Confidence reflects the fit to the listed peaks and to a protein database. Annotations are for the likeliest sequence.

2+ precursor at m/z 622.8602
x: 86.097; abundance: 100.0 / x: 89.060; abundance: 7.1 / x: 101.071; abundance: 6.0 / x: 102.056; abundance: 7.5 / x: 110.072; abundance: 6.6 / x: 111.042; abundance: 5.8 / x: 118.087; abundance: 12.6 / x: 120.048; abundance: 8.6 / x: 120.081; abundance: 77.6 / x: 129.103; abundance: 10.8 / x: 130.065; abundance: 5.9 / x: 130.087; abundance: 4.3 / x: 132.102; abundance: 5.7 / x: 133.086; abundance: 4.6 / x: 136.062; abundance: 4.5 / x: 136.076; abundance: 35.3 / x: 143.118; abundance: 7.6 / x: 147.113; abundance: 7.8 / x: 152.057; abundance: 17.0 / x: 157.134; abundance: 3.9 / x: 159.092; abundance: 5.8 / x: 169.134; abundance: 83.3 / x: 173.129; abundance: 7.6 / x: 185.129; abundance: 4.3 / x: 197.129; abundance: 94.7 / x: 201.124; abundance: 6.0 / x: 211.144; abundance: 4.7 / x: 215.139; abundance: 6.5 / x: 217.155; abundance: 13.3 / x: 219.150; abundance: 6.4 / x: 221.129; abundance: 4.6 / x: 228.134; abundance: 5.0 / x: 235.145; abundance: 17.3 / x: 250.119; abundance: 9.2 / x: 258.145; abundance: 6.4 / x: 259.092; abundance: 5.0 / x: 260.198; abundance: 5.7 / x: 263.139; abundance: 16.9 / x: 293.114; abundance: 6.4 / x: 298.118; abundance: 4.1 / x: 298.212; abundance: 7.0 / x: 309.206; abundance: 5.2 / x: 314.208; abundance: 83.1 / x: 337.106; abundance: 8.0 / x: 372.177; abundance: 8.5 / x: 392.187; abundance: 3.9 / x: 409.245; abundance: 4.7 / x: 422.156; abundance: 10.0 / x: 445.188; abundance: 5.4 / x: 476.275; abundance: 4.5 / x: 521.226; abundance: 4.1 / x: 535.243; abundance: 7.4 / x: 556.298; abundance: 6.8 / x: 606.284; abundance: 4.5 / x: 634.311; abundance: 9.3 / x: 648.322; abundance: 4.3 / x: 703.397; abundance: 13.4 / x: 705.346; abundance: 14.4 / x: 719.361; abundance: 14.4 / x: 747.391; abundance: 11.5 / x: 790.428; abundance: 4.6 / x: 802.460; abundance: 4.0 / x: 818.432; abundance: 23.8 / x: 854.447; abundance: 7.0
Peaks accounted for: 86.10 [Imm-L/I]; 102.06 [Imm-E]; 118.09 [y(1)+]; 136.08 [Imm-Y]; 217.16 [y(2)+]; 235.15 [a(2)+]; 263.14 [b(2)+]; 298.21 [internal LLA]; 314.21 [y(3)+]; 372.18 [internal EEL]; 392.19 [b(3)+]; 422.16 [internal YEE]; 521.23 [b(4)+]; 535.24 [internal YEEL]; 634.31 [b(5)+]; 747.39 [b(6)+]; 818.43 [b(7)+]
Matches:
1) VYEELLAIPVV (0.99)
Elemental formula: C60H97N11O17; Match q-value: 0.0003; Organism: Mus musculus; Measured neutral mass: 1243.706 Da

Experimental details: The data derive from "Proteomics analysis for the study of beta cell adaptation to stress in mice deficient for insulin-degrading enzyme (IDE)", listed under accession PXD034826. This one is from Mus musculus. Sample conditions: strain: NOD; material: pancreatic islets. The protein sample was treated with trypsin for digestion. Source instrument: timsTOF. The software merged each recognised isotope cluster into one peak at charge 1.